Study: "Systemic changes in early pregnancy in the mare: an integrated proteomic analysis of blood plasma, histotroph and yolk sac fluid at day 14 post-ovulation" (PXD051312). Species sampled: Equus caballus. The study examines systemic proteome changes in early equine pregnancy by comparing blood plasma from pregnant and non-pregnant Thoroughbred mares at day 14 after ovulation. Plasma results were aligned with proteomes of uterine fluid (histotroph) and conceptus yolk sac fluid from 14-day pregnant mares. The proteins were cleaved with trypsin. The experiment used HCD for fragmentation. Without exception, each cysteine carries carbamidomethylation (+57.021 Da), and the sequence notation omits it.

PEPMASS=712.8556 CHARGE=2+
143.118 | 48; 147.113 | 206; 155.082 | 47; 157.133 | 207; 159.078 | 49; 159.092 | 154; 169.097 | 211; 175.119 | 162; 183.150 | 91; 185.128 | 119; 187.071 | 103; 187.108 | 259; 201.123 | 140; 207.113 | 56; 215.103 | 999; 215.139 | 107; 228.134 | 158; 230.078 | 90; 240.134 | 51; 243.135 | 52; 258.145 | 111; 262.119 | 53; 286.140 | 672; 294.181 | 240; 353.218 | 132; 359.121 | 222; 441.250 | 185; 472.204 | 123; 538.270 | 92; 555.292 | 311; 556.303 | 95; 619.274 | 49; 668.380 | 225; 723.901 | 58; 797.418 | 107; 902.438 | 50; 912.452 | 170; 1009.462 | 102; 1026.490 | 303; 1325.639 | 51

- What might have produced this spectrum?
  VDALNDEINFFK
Estimated confidence: high, 99%
Runners-up: none close

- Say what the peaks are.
  y1+ +K (147.11); y2+ +F (294.18); y3+ +F (441.25); y4+ +N (555.29); y5+ +I (668.38); y6+ +E (797.42); y7+ +D (912.45); y8+ +N (1026.49); y11+ +DAL (1325.64); b2+ +VD (215.10); b3+ +A (286.14); y4-NH3+ (538.27); y8-NH3+ (1009.46); a2+ (187.11); a3+ (258.15); int. AL-CO (157.13); int. DA-CO (159.08); int. AL (185.13); int. DA (187.07); int. EI-CO (215.14); int. LN (228.13); int. ND (230.08); int. EI (243.14); int. NF (262.12); int. NDE (359.12); int. LNDE (472.20)

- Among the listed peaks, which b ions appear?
  b2 and b3.